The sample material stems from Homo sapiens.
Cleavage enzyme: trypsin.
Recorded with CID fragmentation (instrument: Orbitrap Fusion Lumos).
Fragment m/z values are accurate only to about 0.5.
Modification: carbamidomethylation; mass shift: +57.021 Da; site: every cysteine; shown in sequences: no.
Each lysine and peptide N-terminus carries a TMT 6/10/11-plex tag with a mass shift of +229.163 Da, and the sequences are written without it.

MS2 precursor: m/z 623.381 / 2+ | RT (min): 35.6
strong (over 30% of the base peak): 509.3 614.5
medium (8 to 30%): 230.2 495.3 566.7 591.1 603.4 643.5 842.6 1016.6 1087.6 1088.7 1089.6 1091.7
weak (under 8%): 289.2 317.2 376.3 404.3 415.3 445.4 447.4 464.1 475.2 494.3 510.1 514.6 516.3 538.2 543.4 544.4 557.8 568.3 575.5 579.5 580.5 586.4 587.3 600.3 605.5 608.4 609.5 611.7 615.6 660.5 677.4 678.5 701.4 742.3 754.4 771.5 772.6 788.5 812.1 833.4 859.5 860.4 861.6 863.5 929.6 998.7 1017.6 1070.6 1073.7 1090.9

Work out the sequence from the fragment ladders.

Precursor neutral mass is 1244.747 Da (m/z 623.381, charge state 2+).

From a start of water plus a proton (19.018), the y ions read from the C-terminal end:
y ion 643.5: +624.5 = a gap, left open
y ion 771.5: +128.0 = Q
y ion 842.6: +71.1 = A
y ion 929.6: +87.0 = S
MH+ exceeds the last y ion by 316.2, corresponding to S with the terminal +229.16

b series | from N-terminus | start H+ (1.007):
b1 317.2: +316.2 = S with the terminal +229.16
b2 404.3: +87.1 = S
b3 475.2: +70.9 = A
b4 603.4: +128.2 = Q
b5 660.5: +57.1 = G
The whole peptide (MH+ - H2O) lies 567.2 above the last b ion, matching a gap, left open

Reading, N- to C-terminus: SSAQG<567.2> (unresolved stretches are given as masses).

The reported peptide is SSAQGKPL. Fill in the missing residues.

567.2: K[TMT6plex]PL, 567.395 by calculation
Calculated mass 1244.749 Da; observed 1244.747 Da.

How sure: high, 99%
Annotated peaks: a(1) at 289.2 | b(1) at 317.2 | a(2) at 376.3 | b(2) at 404.3 | b(3) at 475.2 | b(6)++ at 509.3 | b(4) at 603.4 | precursor-H2O++ at 614.5 | y(4) at 643.5 | b(5) at 660.5 | y(5) at 771.5 | y(5) isotope at 772.6 | y(6) at 842.6 | y(7) at 929.6